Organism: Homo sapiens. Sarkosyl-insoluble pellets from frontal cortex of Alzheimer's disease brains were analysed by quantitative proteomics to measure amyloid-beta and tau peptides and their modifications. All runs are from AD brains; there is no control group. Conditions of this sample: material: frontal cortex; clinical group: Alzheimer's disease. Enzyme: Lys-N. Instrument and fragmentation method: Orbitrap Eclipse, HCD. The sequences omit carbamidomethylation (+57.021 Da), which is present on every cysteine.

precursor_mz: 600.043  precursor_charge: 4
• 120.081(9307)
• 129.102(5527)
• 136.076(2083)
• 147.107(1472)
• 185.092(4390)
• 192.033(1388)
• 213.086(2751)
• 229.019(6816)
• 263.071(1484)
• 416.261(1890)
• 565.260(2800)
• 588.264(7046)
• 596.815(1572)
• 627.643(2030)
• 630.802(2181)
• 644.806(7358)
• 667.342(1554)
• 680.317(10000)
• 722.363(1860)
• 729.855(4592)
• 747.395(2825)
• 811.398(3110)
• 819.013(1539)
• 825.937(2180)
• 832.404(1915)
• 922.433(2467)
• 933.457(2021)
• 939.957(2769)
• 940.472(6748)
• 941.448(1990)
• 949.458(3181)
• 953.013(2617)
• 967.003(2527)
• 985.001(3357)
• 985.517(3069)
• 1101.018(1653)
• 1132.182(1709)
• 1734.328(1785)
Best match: KEAQSRCGEEIAVQFVDM[Oxidation]VKG, good
Modified residues: oxidation on M18 | Formula: C100H165N29O35S2 | Calculated monoisotopic mass: 2396.1464 Da | Cleavages seen: 6 of 20 | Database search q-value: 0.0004 | Source protein: D-3-phosphoglycerate dehydrogenase (PHGDH, O43175) | Precursor neutral mass: 2396.143 Da | Order not fixed by the main ion series: K1-E10, F15-V16, D17-G21
Identified fragments: b12++ at 680.317, F immonium at 120.081, b11++ at 644.806, b10++ at 588.264, b13++ at 729.855, y7+ at 811.398, y5+ at 565.260, y8-NH3+ at 922.433, y12-H2O++ at 667.342